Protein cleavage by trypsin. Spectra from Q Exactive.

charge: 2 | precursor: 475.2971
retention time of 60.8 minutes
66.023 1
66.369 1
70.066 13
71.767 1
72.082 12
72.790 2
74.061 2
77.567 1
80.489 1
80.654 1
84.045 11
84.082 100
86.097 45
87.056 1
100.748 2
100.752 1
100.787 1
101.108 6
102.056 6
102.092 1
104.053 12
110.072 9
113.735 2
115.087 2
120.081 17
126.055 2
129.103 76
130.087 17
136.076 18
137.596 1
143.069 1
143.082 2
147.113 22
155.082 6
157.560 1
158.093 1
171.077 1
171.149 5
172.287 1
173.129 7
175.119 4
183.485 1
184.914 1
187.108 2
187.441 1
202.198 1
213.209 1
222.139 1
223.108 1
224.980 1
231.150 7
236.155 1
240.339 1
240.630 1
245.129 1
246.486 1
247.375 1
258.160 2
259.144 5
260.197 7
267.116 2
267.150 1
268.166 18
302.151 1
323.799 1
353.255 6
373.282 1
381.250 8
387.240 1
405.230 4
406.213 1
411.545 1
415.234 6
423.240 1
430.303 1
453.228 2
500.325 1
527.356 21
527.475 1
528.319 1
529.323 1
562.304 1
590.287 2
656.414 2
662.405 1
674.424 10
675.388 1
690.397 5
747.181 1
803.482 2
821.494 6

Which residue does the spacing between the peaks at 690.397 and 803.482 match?
A difference of 113.085 is observed; it matches leucine or isoleucine (L/I), residue mass 113.084.

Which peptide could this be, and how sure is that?
KFFPGLIK (confidence 99%)

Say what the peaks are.
imm(K-17) (84.082), y1-18 (129.103), imm(L/I) (86.097), y1 (147.113), y5 (527.356), internal PGL (268.166), y1-17 (130.087), imm(F) (120.081), imm(P) (70.066), y6 (674.424), internal PGLI (381.250), y2 (260.197), a1 (101.108), y7 (821.494), internal FPGL (415.234), b2-17 (259.144), b6 (690.397), b3-18 (405.230), b2-18 (258.160), b7 (803.482), a6 (662.405), y4 (430.303), b3-17 (406.213), y3 (373.282), b3 (423.240), internal FPG (302.151)

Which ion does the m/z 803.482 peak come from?
That peak, m/z 803.482, is b7: the first 7 residues (KFFPGLI), charge 1+.

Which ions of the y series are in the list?
y1, y2, y3, y4, y5, y6 and y7.

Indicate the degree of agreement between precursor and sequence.
Calculated m/z: 475.2971; error: 0.0 ppm.